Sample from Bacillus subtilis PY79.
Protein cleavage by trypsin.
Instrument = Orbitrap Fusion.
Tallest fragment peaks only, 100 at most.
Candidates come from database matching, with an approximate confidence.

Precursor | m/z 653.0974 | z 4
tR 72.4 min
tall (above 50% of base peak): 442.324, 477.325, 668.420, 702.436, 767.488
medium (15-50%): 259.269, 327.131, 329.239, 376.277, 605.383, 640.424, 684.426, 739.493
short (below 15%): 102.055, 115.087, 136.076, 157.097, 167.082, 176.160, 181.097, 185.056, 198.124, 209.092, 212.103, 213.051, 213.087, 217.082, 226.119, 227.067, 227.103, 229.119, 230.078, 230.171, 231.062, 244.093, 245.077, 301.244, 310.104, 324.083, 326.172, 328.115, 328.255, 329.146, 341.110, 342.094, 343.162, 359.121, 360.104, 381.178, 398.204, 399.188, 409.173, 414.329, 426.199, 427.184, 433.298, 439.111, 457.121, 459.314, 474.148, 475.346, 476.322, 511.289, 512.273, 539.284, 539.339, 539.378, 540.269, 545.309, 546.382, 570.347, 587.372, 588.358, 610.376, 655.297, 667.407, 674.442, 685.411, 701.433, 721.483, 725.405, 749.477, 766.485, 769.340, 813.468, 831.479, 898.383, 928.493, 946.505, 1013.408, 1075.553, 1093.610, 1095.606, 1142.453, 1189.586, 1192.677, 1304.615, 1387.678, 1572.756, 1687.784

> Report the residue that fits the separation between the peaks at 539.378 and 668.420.
The gap comes to 129.042. The residue that fits is glutamate (E), residue mass 129.043.

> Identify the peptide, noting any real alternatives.
[TMT6plex]-VLPEVPNDVIDNEDEPQTK[TMT6plex]
Match confidence: 0.99

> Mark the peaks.
102.055 immonium E, 198.124 internal PQ-28, 209.092 internal PE-18, 212.103 internal PN, 217.082 internal ED-28, 226.119 internal PQ, 227.067 internal ED-18, 227.103 internal PE, 229.119 internal EV, 230.078 internal ND, 230.171 whole tag, 244.093 internal NE, 245.077 internal ED, 301.244 a1, 326.172 internal PEV, 327.131 internal PND, 329.146 internal NDV, 329.239 b1, 341.110 internal DNE-18, 343.162 internal IDN, 359.121 internal DNE, 376.277 y1, 414.329 a2, 426.199 internal VPND, 442.324 b2, 459.314 y2-18, 474.148 internal DNED, 477.325 y2, 539.284 internal PNDVI, 539.378 b3, 587.372 y3-18, 588.358 y3-17, 605.383 y3, 640.424 a4, 668.420 b4, 684.426 y4-18, 685.411 y4-17, 702.436 y4, 739.493 a5, 749.477 b5-18, 767.488 b5, 813.468 y5-18, 831.479 y5, 928.493 y6-18, 946.505 y6, 1075.553 y7, 1093.610 b8, 1189.586 y8, 1192.677 b9, 1304.615 y9

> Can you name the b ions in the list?
b1, b2, b3, b4, b5, b8 and b9.

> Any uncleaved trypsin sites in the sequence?
No, none.